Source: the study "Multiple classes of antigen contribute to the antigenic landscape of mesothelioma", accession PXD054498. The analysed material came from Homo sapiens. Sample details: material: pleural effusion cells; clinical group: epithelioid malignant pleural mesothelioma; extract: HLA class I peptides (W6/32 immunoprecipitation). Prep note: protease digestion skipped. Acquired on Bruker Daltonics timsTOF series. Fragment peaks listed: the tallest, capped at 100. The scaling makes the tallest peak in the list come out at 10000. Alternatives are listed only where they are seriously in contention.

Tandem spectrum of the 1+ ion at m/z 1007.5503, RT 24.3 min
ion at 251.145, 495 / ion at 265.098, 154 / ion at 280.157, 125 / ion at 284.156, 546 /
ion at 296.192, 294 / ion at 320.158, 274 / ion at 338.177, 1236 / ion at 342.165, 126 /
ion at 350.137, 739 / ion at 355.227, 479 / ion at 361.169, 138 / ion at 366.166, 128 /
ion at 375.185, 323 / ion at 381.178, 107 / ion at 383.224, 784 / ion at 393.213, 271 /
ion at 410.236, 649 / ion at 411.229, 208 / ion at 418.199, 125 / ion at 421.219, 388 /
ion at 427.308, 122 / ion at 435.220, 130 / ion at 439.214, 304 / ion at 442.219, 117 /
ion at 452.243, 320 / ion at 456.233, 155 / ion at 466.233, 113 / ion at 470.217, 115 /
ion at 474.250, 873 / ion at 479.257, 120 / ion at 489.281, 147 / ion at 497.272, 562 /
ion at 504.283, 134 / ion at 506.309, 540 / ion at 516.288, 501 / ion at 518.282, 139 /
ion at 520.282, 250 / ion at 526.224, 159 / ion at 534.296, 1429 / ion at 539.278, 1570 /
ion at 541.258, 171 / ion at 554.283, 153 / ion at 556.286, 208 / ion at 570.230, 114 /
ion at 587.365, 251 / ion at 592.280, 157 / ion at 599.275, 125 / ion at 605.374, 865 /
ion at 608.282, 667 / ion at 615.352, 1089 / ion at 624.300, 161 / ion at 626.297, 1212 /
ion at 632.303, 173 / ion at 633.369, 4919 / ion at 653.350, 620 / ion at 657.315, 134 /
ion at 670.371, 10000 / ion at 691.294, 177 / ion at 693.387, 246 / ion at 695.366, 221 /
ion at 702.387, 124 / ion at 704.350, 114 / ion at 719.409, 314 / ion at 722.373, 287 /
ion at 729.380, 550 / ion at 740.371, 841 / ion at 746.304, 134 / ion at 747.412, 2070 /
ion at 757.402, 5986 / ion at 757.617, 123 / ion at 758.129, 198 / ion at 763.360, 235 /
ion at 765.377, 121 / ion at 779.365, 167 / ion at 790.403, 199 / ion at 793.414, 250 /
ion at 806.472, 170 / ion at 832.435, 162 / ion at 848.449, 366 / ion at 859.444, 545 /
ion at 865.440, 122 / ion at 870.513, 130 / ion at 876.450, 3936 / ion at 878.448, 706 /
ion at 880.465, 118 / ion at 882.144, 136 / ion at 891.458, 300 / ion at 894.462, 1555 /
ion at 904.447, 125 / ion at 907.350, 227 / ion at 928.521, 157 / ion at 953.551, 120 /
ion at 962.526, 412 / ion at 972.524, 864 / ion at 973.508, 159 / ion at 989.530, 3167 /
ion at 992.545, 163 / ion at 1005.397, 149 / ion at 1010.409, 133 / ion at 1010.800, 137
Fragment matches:
mz,ion
375.185,y3 +NEL
474.250,y4 +V
670.371,y6 +PV
757.402,y7 +S
894.462,y8 +H
251.145,b2 +IH
338.177,b3 +S
435.220,b4 +P
534.296,b5 +V
633.369,b6 +V
747.412,b7 +N
876.450,b8 +E
456.233,y4-H2O
556.286,y5-NH3
653.350,y6-NH3
740.371,y7-NH3
516.288,b5-H2O
615.352,b6-H2O
729.380,b7-H2O
859.444,b8-NH3
506.309,a5
605.374,a6
719.409,a7
848.449,a8
989.530,precursor-H2O
284.156,int SPV
296.192,int PVV
383.224,int SPVV
410.236,int PVVN
421.219,int HSPV
442.219,int VVNE
539.278,int PVVNE
Putative peptide: IHSPVVNEL 0.99
Elemental formula: C45H74N12O14
Bonds covered: 8 of 8
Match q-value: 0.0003
Protein match: Nucleolar protein 58 (NOP58, Q9Y2X3)